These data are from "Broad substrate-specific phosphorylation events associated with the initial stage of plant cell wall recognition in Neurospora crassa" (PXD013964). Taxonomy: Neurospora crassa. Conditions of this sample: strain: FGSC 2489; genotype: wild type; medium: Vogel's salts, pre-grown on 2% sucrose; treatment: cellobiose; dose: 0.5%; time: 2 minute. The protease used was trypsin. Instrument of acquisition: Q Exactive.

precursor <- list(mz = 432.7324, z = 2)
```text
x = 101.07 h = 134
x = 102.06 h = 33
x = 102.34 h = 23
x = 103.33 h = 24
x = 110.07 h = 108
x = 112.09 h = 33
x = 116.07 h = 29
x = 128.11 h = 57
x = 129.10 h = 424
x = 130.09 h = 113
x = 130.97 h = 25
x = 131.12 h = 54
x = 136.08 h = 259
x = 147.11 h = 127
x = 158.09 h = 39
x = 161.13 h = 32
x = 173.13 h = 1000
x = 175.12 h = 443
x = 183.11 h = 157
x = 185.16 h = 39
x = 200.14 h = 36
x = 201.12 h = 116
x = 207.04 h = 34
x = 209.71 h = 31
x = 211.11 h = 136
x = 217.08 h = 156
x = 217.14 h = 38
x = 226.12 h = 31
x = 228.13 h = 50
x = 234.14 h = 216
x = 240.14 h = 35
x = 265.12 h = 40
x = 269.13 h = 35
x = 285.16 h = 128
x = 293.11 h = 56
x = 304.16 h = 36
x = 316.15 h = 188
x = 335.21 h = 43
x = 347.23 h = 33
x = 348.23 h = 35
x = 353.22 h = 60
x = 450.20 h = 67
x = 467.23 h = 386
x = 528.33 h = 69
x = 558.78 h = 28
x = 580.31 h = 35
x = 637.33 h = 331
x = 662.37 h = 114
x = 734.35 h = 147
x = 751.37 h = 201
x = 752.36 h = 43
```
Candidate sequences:
1. LNGIYER (high, 99%)
PTMs: none
Share of listed intensity explained: 39%
Backbone bonds with an ion: 6 of 6
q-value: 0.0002
From protein: Glutathione reductase (gtr-1, Q873E8)
Taxon: Neurospora crassa
Order not fixed by the main ion series: none
Fragment ions: Imm-E at 102.06; Imm-R-17 at 112.09; Imm-Y at 136.08; y1-17 at 158.09; y1 at 175.12; a2 at 200.14; b2-17 at 211.11; b2 at 228.13; b3 at 285.16; y2 at 304.16; y3-17 at 450.20; y3 at 467.23; y4 at 580.31; y5 at 637.33; y6-17 at 734.35; y6 at 751.37